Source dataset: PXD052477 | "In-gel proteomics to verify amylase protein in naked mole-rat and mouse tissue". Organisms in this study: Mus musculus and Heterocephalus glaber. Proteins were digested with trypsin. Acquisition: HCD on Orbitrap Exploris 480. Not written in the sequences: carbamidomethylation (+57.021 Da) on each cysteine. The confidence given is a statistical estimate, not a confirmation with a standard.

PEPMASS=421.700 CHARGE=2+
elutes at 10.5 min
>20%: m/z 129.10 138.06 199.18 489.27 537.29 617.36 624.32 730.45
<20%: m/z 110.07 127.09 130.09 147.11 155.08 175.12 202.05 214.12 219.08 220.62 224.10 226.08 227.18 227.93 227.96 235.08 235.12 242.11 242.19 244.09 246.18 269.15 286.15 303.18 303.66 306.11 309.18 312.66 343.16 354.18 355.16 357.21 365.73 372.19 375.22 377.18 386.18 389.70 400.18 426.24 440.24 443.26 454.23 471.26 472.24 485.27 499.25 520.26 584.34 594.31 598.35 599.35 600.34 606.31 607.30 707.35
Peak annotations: 175.12: y1 | 303.18: y2 | 440.24: y3 | 537.29: y4 | 269.15: y4^2 | 624.32: y5 | 312.66: y5^2 | 386.18: y6^2 | 219.08: b2 | 306.11: b3 | 286.15: y2-NH3 | 520.26: y4-NH3 | 606.31: y5-H2O | 607.30: y5-NH3 | 303.66: y5-H2O^2 | 707.35: y6-CH4SO | 354.18: y6-CH4SO^2 | 377.18: y6-H2O^2 | 155.08: b2-CH4SO | 242.11: b3-CH4SO | 389.70: p-CH4SO^2 | 110.07: imm. H
ID: AM[+15.9949]SPHQR (almost certain)
Molecular formula: C33H55N13O11S | Matched intensity: 33% | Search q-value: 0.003 | Source protein: Protein phosphatase 1 regulatory subunit 1A (Ppp1r1a, G5BID0) | Position in protein: 65-71 | Neutral mass: 841.385 Da | Residues whose order the peaks leave open: none